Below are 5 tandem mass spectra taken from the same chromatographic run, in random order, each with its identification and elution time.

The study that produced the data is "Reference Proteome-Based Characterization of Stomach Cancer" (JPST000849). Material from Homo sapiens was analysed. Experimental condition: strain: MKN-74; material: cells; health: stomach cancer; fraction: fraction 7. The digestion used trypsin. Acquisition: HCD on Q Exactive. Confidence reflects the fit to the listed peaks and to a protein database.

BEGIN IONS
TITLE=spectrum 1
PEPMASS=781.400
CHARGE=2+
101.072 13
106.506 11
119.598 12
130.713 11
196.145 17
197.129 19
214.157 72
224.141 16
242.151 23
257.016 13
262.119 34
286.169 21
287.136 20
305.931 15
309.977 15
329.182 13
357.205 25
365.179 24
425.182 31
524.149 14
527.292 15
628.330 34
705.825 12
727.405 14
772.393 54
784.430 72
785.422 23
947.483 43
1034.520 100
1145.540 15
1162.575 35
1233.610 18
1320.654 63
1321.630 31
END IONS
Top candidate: QLSAQSYGVTSSTAR(+6)
Match probability: 0.99
Ion assignments: 101.07 a1 | 214.16 a2 | 224.14 b2-H2O | 242.15 b2 | 287.14 int. SAQ | 329.18 b3 | 527.29 y5 | 628.33 y6 | 727.41 y7 | 772.39 p-H2O²⁺ | 784.43 y8 | 947.48 y9 | 1034.52 y10 | 1145.54 y11-NH3 | 1162.58 y11 | 1233.61 y12 | 1320.65 y13
Recorded at 39.4 min

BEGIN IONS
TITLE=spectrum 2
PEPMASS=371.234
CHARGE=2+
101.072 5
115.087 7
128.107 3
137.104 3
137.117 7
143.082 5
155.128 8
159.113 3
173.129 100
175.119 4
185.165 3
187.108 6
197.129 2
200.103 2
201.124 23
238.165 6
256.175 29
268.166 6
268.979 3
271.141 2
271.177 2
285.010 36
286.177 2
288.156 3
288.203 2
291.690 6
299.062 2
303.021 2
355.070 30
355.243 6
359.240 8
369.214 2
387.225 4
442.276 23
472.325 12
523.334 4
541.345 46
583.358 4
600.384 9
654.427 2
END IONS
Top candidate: SLVSVTK(+8)
Match probability: 0.99
Ion assignments: 137.12 y1-H2O | 155.13 y1 | 159.11 int. VS-CO | 173.13 a2 | 187.11 int. VS | 201.12 b2 | 238.17 y2-H2O | 256.18 y2 | 268.17 int. VSV-H2O | 271.18 y5²⁺ | 286.18 int. VSV | 288.16 int. SVT | 355.24 y3 | 369.21 b4-H2O | 387.23 b4 | 442.28 y4 | 523.33 y5-H2O | 541.35 y5 | 654.43 y6
Recorded at 22.6 min

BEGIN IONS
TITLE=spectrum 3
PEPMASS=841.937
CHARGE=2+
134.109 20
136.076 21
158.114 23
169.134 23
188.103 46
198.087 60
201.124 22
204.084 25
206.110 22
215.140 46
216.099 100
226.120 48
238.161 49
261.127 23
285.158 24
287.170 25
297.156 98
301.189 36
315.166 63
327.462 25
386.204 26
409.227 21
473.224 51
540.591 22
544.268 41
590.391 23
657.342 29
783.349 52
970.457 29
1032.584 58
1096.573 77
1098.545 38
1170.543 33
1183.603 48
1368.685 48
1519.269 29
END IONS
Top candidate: NTVANSPQTLLAGM(ox)NK(+8)
Match probability: 0.99
Ion assignments: 188.10 a2 | 198.09 b2-H2O | 201.12 int. TV | 215.14 int. TL | 216.10 b2 | 226.12 int. PQ | 287.17 a3 | 297.16 b3-H2O | 315.17 b3 | 386.20 b4 | 409.23 y4-CH4SO | 473.22 y4 | 544.27 y5 | 657.34 y6 | 1032.58 y10-CH4SO | 1096.57 y10 | 1183.60 y11 | 1368.69 y13
Recorded at 89.7 min

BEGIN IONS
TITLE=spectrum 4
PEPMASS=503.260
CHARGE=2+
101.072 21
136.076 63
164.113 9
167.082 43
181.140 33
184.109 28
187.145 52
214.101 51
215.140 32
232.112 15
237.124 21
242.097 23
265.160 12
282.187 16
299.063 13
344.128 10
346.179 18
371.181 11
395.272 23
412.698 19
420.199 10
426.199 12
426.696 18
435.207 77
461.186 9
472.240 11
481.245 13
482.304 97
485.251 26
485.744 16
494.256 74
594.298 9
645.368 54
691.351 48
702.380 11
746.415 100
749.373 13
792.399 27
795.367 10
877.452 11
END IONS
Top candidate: QMTYSLTR(+6)
Match probability: 0.99
Ion assignments: 101.07 a1 | 136.08 imm. Y | 164.11 y1-NH3 | 181.14 y1 | 187.15 int. LT-CO | 215.14 int. LT | 232.11 a2 | 242.10 b2-H2O | 265.16 y2-NH3 | 282.19 y2 | 344.13 b3-NH3 | 395.27 y3 | 482.30 y4 | 494.26 p-H2O²⁺ | 645.37 y5 | 746.42 y6 | 877.45 y7
Recorded at 37.7 min

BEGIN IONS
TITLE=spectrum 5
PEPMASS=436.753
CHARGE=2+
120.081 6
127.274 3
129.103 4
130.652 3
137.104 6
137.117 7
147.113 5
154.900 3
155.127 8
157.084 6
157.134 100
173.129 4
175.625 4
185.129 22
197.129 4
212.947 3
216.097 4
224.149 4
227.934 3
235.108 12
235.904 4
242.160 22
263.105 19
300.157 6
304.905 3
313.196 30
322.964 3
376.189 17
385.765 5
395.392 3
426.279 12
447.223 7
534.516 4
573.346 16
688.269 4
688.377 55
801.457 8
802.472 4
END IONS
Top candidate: ALDFIASK(+8)
Match probability: 0.99
Ion assignments: 120.08 imm. F | 137.12 y1-H2O | 155.13 y1 | 157.13 a2 | 185.13 b2 | 224.15 y2-H2O | 235.11 int. DF-CO | 242.16 y2 | 263.11 int. DF | 300.16 b3 | 313.20 y3 | 376.19 int. LDF | 426.28 y4 | 447.22 b4 | 573.35 y5 | 688.38 y6 | 801.46 y7
Recorded at 53.3 min